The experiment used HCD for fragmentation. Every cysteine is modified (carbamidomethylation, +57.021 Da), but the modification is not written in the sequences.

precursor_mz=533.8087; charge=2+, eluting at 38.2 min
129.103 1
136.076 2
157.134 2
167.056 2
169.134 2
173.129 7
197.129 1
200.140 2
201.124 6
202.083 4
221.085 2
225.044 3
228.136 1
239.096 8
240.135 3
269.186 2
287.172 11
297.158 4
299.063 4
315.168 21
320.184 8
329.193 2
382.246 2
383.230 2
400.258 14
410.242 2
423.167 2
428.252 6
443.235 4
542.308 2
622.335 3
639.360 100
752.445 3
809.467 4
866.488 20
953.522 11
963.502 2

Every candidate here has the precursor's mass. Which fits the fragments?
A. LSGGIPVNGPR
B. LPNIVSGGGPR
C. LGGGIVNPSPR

A (LSGGIPVNGPR). Number of matched b and y ions: 12 for A, 4 for B and 2 for C.

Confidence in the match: 99%
Interpreted peaks: 639.36 -> y6, 315.17 -> b4, 866.49 -> y9, 400.26 -> a5, 953.52 -> y10, 287.17 -> a4, 320.18 -> y6²⁺, 173.13 -> a2, 201.12 -> b2, 428.25 -> b5, 297.16 -> b4-H2O, 443.24 -> y4, 202.08 -> int(SGG), 809.47 -> y8, 752.45 -> y7, 240.14 -> b3-H2O, 622.34 -> y6-NH3, 410.24 -> b5-H2O, 542.31 -> y5, 329.19 -> y3, 169.13 -> int(PV-CO), 228.14 -> int(GGI), 197.13 -> int(PV)